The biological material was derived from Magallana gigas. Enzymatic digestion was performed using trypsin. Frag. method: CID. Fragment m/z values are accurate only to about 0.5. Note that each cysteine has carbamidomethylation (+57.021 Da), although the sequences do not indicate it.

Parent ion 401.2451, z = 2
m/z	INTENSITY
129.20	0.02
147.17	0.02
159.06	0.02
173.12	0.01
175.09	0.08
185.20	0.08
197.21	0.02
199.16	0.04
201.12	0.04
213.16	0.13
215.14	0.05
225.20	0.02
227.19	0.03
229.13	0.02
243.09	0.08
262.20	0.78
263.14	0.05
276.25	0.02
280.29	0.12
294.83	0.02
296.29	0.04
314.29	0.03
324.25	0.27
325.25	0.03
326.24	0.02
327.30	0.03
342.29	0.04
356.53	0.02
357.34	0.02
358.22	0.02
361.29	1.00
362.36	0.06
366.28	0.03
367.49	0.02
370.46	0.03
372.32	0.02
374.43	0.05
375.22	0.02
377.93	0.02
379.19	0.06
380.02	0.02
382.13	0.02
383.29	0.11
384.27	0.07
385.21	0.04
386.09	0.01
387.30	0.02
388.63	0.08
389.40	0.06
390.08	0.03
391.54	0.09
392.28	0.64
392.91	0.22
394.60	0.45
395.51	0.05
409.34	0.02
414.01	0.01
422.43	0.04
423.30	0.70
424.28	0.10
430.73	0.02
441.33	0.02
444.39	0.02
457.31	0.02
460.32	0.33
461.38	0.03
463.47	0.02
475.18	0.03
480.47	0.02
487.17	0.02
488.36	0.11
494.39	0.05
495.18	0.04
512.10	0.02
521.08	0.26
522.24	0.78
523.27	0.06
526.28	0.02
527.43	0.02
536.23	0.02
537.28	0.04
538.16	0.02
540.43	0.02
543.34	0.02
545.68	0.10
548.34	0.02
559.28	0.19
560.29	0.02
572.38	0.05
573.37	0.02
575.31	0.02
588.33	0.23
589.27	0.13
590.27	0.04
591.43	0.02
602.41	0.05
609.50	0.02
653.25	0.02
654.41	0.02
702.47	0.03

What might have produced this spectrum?
EIVVVSR
How sure: 90%

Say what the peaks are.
[(175.09, "y1"), (215.14, "a2"), (243.09, "b2"), (262.20, "y2"), (280.29, "y5^2+"), (314.29, "a3"), (324.25, "b3-H2O"), (342.29, "b3"), (361.29, "y3"), (362.36, "y3 13C"), (392.28, "precursor-H2O^2+"), (423.30, "b4-H2O"), (424.28, "b4-H2O 13C"), (460.32, "y4"), (461.38, "y4 13C"), (522.24, "b5-H2O"), (523.27, "b5-H2O 13C"), (559.28, "y5"), (560.29, "y5 13C")]

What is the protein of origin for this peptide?
Protein sleepless (A0A8W8N454), residues 82 to 88; the same sequence is also encoded elsewhere (other genes: 2).

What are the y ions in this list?
y1, y2, y3, y4 and y5.